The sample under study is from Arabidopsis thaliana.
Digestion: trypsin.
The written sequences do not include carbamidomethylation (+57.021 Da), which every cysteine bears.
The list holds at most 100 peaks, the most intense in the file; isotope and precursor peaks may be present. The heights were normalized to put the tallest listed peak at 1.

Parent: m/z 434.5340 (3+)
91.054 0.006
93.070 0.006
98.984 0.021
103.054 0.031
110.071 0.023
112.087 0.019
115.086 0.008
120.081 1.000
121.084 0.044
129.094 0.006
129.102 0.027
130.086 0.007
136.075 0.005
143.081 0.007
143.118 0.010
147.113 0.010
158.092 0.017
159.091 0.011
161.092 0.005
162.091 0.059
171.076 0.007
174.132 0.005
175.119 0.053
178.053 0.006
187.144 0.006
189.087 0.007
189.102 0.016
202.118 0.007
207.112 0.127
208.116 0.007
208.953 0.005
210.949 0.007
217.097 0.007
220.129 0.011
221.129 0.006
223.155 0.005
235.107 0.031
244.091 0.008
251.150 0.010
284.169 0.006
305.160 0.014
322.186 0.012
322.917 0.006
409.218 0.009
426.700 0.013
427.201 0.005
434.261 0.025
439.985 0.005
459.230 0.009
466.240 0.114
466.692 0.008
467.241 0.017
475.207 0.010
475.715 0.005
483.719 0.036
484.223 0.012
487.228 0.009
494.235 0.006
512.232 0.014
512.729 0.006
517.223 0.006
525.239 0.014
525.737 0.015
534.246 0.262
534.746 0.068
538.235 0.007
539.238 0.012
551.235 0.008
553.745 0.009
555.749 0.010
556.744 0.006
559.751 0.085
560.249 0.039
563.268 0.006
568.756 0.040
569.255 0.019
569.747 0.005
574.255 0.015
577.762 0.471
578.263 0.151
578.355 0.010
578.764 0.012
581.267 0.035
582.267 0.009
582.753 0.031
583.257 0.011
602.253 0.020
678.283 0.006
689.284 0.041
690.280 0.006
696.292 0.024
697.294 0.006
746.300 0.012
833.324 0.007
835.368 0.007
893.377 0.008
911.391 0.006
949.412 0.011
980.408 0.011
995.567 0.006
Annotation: 112.087 [imm(R-17)]; 120.081 [imm(F)]; 121.084 [imm(F) M+1]; 158.092 [y1-17]; 161.092 [int. ST-28]; 171.076 [int. ST-18]; 175.119 [y1]; 189.087 [int. ST]; 207.112 [a2]; 208.116 [a2 M+1]; 217.097 [b2-18]; 235.107 [b2]; 305.160 [y2-17]; 322.186 [y2]; 409.218 [y3]; 426.700 [y7^2+]; 427.201 [y7^2+ M+1]; 459.230 [int. STNR]; 466.240 [y4]; 467.241 [y4 M+1]; 475.207 [y8-17^2+]; 483.719 [y8^2+]; 484.223 [y8^2+ M+1]; 487.228 [int. TNRD]; 525.239 [y9-18^2+]; 525.737 [y9-17^2+]; 534.246 [y9^2+]; 534.746 [y9^2+ M+1]; 568.756 [y10-18^2+]; 569.255 [y10-18^2+ M+1]; 577.762 [y10^2+]; 578.263 [y10^2+ M+1]; 578.764 [y10^2+ M+2]; 581.267 [y5]; 582.267 [y5 M+1]; 678.283 [y6-18]; 696.292 [y6]; 697.294 [y6 M+1]; 835.368 [y7-17]; 893.377 [b8]; 949.412 [y8-17]; 980.408 [b9]
Top hit: FSTNRDDGSFR
Confidence: near certain
Modified residues: none
Elemental formula: C54H80N18O20
Mass error: +0.4 ppm
Share of listed intensity explained: 78%
Bonds covered: 10 of 10
Observed mass: 1300.580 Da
Residues the ladder does not order: none